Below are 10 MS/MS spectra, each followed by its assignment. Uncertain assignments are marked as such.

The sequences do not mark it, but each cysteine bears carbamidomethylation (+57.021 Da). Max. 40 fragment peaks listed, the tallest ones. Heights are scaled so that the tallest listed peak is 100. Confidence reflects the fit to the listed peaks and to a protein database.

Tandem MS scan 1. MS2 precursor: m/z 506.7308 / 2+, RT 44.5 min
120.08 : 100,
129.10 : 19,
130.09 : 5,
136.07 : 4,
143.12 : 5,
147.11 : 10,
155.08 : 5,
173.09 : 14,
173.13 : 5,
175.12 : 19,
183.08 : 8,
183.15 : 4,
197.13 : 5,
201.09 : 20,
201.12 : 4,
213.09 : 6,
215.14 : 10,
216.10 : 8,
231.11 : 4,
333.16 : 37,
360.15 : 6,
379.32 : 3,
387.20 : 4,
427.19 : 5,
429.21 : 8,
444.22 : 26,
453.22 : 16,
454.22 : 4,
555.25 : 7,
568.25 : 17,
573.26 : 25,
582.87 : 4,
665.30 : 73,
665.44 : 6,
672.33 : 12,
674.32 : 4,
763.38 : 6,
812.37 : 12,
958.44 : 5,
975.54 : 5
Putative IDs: {"EAFPDFMR": "very high, 99%"}
Modified residues: none | From protein: TPR_REGION domain-containing protein (CELE_Y76B12C.6, U4PBZ1) | Location: 273-280
Fragment ions: y1 (175.12); y3 (453.22); y4 (568.25); y5 (665.30); y5²⁺ (333.16); y6 (812.37); b2 (201.09); b2-H2O (183.08); b4-H2O (427.19); a2 (173.09); internal PD (213.09); internal FPD (360.15); Imm-F (120.08)

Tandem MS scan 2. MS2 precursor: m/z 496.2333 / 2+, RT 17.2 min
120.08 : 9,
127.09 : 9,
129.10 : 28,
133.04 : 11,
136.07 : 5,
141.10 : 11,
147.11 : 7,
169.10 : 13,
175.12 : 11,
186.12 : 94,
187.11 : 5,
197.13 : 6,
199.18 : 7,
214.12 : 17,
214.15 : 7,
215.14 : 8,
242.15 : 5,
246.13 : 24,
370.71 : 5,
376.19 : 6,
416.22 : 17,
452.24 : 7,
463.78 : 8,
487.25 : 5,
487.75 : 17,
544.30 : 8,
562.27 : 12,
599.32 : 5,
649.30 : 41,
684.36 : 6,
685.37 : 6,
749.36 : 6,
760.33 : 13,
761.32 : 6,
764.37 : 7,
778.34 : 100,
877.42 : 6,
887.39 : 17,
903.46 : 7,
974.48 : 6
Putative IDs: {"NVESWNSR": "very high, 99%"}
Modified residues: none | From protein: Dipeptidyl peptidase 3 (dpt-1, G5ECW7) | Location: 230-237
Fragment ions: y1 (175.12); y3 (376.19); y4 (562.27); y5 (649.30); y6 (778.34); y7 (877.42); b2 (214.12); y6-H2O (760.33); y6-NH3 (761.32); a2 (186.12)

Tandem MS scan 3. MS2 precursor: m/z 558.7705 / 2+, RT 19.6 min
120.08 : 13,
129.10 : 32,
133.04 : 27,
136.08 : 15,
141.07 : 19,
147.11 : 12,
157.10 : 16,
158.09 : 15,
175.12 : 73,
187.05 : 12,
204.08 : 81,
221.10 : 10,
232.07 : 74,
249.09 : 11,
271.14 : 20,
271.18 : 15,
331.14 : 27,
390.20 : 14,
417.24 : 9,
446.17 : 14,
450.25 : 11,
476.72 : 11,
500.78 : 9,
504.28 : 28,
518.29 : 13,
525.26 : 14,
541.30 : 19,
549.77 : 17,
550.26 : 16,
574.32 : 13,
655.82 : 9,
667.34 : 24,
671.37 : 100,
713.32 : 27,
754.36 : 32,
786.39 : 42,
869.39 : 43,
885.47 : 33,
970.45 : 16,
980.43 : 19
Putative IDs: {"CAVDPALQDK": "very high, 99%"}
Modified residues: only the fixed ones | From protein: CAP-G condensin subunit (capg-2, Q20818) | Location: 308-317
Fragment ions: y1 (147.11); y3 (390.20); y5 (574.32); y6 (671.37); y7 (786.39); y8 (885.47); b2 (232.07); b3 (331.14); b4 (446.17); y1-H2O (129.10); a1 (133.04); a2 (204.08); precursor-H2O²⁺ (549.77); precursor-NH3²⁺ (550.26); internal PALQD (525.26)

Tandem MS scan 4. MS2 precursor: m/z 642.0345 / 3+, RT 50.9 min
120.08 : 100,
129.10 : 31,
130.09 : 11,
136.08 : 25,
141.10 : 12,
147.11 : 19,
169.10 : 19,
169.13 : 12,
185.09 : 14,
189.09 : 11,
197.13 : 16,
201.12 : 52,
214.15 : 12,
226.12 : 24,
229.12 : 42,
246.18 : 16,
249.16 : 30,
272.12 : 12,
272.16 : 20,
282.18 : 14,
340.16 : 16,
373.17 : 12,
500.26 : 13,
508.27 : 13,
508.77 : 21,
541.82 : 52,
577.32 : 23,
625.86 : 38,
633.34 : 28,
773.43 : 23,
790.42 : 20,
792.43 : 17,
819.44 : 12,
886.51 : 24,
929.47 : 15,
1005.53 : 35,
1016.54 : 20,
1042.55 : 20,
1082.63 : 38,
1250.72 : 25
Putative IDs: {"STTTVALPAPVLYAHLAAK": "high, 90%"}
Modified residues: none | From protein: Piwi-like protein ergo-1 (ergo-1, O61931) | Location: 1056-1074
Fragment ions: y1 (147.11); y7 (773.43); y8 (886.51); y10 (1082.63); y10²⁺ (541.82); y12 (1250.72); y12²⁺ (625.86); b2 (189.09); y1-H2O (129.10); y1-NH3 (130.09); y2-NH3 (201.12); y3-NH3 (272.16); b3-H2O (272.12); b4-H2O (373.17); internal ALP (282.18); Imm-Y (136.08)

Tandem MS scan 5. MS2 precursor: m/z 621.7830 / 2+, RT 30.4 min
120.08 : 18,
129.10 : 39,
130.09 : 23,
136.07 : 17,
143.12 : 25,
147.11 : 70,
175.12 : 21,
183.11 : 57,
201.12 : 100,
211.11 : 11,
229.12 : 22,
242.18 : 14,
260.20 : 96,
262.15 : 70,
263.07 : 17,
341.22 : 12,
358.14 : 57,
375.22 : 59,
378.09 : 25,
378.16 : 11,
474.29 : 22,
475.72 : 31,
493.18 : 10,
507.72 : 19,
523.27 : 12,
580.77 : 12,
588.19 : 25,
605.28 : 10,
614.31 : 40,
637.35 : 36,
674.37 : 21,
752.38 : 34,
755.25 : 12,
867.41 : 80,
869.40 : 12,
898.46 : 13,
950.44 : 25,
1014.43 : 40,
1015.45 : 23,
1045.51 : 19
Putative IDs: {"EVM[+15.9949]DDYVDLK": "very high, 99%"}
Modified residues: oxidation on M3 | From protein: Spindle-defective protein 5 (spd-5, P91349) | Location: 103-112
Fragment ions: y1 (147.11); y2 (260.20); y3 (375.22); y4 (474.29); y5 (637.35); y6 (752.38); y7 (867.41); y8 (1014.43); y8²⁺ (507.72); b2 (229.12); y1-H2O (129.10); y1-NH3 (130.09); y2-H2O (242.18); y8-CH4SO (950.44); y8-CH4SO²⁺ (475.72); b2-H2O (211.11); b3-H2O (358.14); b5-H2O (588.19); a2 (201.12); internal M[+15.9949]D (263.07); internal M[+15.9949]DD (378.09); internal DYV (378.16); Imm-Y (136.07)

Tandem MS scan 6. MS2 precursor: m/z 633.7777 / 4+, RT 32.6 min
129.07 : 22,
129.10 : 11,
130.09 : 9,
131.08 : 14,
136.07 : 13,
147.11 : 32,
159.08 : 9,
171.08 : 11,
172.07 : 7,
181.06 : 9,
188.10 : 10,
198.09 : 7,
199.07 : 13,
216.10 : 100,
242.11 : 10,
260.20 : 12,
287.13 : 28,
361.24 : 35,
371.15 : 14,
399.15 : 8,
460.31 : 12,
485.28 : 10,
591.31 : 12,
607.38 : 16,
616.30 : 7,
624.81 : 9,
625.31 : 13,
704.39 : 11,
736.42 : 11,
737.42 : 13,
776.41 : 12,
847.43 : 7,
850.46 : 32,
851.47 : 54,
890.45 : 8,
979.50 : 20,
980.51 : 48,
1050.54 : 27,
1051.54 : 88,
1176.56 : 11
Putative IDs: {"SAEYDPYDLDTEM[+15.9949]EHHPEPLK": "low, 60%", "other": "low, 40%"}
Fragment ions: y1 (147.11); y2 (260.20); b2 (159.08); y1-H2O (129.10); y1-NH3 (130.09); a2 (131.08); Imm-Y (136.07)

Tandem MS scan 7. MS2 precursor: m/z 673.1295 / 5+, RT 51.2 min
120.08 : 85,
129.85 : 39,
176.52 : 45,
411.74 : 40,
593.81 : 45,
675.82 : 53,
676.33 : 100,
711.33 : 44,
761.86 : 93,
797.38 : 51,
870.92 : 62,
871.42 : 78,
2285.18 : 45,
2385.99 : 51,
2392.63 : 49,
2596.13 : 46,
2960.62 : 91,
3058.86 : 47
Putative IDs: {"DPNEKRDHM[+15.9949]VLLEFVTAAGITHGM[+15.9949]DELYK": "low, 60%", "other": "low, 40%"}
Fragment ions: y12²⁺ (675.82); y13²⁺ (711.33); y14²⁺ (761.86); b11²⁺ (676.33); b13²⁺ (797.38); b14²⁺ (870.92); Imm-F (120.08); b14²⁺ 13C (871.42)

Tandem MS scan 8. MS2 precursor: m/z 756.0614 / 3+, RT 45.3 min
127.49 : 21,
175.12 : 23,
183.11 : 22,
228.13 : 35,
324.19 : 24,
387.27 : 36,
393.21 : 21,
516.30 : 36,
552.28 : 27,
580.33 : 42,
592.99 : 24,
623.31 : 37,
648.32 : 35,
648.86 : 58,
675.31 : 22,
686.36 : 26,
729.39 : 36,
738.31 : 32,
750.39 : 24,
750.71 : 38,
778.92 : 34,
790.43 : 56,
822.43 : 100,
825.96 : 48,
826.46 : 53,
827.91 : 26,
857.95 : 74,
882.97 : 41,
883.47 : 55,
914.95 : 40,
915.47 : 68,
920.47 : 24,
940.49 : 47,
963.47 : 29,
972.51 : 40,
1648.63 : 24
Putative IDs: {"[-17.0265]-QVLNNASM[+15.9949]IHQRPLYDVLR": "very high, 98%"}
Modified residues: cyclisation to pyroglutamate on the N-terminus and oxidation on M8 | From protein: Eukaryotic translation initiation factor 4E-2 (ife-2, Q21693) | Location: 165-183
Fragment ions: y1 (175.12); y3 (387.27); y8²⁺ (516.30); y9²⁺ (580.33); y10²⁺ (648.86); y12²⁺ (778.92); y13²⁺ (822.43); y14²⁺ (857.95); b3 (324.19); b5 (552.28); b6 (623.31); y5-NH3 (648.32); y13-CH4SO²⁺ (790.43); y16-NH3²⁺ (963.47); a2 (183.11); precursor-NH3³⁺ (750.39); internal LN (228.13)

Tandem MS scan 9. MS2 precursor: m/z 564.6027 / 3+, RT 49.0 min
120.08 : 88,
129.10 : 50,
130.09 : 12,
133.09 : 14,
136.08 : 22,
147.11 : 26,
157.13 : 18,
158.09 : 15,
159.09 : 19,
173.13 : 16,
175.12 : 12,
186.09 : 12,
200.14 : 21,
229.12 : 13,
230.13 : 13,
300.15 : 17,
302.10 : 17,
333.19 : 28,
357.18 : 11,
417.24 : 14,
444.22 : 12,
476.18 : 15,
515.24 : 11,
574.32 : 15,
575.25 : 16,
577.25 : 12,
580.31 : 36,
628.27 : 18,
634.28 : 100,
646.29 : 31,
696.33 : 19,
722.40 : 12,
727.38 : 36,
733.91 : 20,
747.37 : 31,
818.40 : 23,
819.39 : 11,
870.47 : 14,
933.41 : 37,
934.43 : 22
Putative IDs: {"MSQEVAIDALGDEWK": "very high, 99%"}
Modified residues: none | From protein: Small ribosomal subunit protein eS6 (rps-6, Q9NEN6) | Location: 32-46
Fragment ions: y1 (147.11); y2 (333.19); y4 (577.25); y5 (634.28); y6 (747.37); y7 (818.40); y8 (933.41); b4 (476.18); b5 (575.25); b6 (646.29); y1-H2O (129.10); y1-NH3 (130.09); y3-H2O (444.22); y9-NH3²⁺ (515.24); b6-H2O (628.27); internal EV (229.12); internal EVA (300.15); internal GDE (302.10); internal QEV (357.18); Imm-W (159.09)

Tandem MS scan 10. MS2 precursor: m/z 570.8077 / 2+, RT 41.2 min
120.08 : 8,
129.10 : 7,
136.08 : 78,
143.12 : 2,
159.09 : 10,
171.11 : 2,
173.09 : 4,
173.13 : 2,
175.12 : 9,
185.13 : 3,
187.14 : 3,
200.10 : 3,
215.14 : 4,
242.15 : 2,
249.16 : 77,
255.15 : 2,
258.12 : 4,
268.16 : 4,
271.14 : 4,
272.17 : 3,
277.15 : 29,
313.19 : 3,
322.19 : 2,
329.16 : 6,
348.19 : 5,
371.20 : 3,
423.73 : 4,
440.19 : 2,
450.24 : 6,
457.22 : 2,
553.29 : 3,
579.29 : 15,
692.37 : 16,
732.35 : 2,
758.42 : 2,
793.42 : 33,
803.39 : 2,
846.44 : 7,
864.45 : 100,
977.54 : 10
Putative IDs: {"YLATLEQFR": "very high, 99%"}
Modified residues: none | From protein: non-specific serine/threonine protein kinase (CELE_E02H4.6, G5EFL7) | Location: 96-104
Fragment ions: y1 (175.12); y2 (322.19); y3 (450.24); y4 (579.29); y5 (692.37); y6 (793.42); y7 (864.45); y8 (977.54); b2 (277.15); b3 (348.19); y7-H2O (846.44); y7-H2O²⁺ (423.73); a2 (249.16); internal AT (173.09); internal LA (185.13); internal TL-CO (187.14); internal TL (215.14); Imm-F (120.08); Imm-Y (136.08)

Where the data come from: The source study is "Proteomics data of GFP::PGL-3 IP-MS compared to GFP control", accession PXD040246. Sample: Caenorhabditis elegans. Protease for the digest: trypsin. Spectra were acquired by HCD fragmentation; the instrument was Orbitrap Exploris 480.